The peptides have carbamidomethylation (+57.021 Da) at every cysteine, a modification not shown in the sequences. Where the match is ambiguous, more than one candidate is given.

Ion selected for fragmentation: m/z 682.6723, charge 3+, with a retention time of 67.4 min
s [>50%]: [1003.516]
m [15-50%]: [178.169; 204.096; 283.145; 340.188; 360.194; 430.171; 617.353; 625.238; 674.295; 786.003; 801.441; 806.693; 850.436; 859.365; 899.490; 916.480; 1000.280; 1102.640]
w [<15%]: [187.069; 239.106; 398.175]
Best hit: QEWTDGAAALSDALDLEIK, 0.60
Precursor neutral mass: 2044.995 Da
Fragment annotation: 1003.516: y9 | 859.365: b8 | 916.480: y8 | 617.353: y5 | 899.490: y8-17

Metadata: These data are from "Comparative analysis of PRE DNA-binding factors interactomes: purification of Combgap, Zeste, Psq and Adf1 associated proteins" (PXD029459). Species sampled: Drosophila melanogaster. Experimental condition: strain: S2 cells; material: nuclear extract; extract: immunoprecipitation eluate. Enzyme used for proteolysis: trypsin. Recorded on Orbitrap Fusion Lumos.